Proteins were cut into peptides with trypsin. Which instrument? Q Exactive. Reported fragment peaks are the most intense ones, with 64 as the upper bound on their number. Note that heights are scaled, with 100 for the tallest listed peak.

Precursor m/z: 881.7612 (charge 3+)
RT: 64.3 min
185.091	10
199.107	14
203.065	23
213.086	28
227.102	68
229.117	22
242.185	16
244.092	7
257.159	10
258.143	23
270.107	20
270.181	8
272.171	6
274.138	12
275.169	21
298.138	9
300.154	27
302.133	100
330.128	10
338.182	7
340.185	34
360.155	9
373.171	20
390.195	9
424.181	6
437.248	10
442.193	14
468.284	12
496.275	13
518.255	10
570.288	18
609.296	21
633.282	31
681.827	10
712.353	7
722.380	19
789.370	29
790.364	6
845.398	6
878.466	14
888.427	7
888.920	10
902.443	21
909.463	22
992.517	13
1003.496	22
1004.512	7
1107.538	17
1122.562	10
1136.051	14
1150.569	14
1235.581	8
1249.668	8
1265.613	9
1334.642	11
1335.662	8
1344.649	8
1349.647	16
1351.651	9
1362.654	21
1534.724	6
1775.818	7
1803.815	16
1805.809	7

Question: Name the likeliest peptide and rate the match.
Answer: SDVAPEIKPGDTAPDFTLK[Formyl]DQDQK (90%)

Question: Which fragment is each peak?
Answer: 302.13 [b3+]; 227.10 [internal PE]; 340.19 [internal PEI]; 633.28 [y5+]; 789.37 [y6+]; 213.09 [internal PD]; 258.14 [y2-NH3+]; 203.07 [b2+]; 1003.50 [y8+]; 1362.65 [y11+]; 275.17 [y2+]; 902.44 [y7+]; 270.11 [internal PGD]; 373.17 [b4+]; 242.19 [internal IK]; 1803.82 [y16+]; 199.11 [internal PE-CO]; 442.19 [internal PGDTA]; 1136.05 [y20++]; 1150.57 [y9+]; 274.14 [a3+]; 681.83 [y11++]; 518.26 [y4+]; 257.16 [y2-H2O+]; 185.09 [internal PD-CO]; 298.14 [internal APE]; 1265.61 [y10+]; 360.16 [internal PDF]; 390.20 [y3+]; 1344.65 [y11-H2O+]; 270.18 [internal LK[Formyl]]; 712.35 [b7+]; 244.09 [internal DQ]; 1534.72 [y13+]